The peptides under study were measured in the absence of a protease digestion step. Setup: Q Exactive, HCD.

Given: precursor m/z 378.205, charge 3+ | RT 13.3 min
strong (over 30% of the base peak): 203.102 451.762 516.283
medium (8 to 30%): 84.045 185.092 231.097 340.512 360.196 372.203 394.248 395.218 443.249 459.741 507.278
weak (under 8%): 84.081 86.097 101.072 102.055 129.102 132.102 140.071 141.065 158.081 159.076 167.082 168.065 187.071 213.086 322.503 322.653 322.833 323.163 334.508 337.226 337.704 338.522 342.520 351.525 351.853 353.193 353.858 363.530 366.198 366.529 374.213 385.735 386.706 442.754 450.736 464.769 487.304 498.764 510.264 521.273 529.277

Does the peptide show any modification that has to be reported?
Nope.

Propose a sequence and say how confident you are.
TEDNKRRTL
Confidence: probable, 90%

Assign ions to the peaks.
* 516.283 = y8^2
* 451.762 = y7^2
* 203.102 = a2
* 394.248 = y6^2
* 372.203 = precursor-18^3
* 84.045 = immonium E-18
* 507.278 = y8-18^2
* 231.097 = b2
* 443.249 = y7-17^2
* 86.097 = immonium L/I
* 385.735 = y6-17^2
* 102.055 = immonium E
* 213.086 = b2-18
* 450.736 = b7^2
* 84.081 = immonium K-17
* 442.754 = y7-18^2
* 132.102 = y1
* 337.226 = y5^2

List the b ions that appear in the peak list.
b2 and b7.

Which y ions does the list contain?
y1, y5, y6, y7 and y8.

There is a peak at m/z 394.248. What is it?
m/z: 394.248 | Ion: y6^2 | Description: the last 6 residues (NKRRTL), charge 2+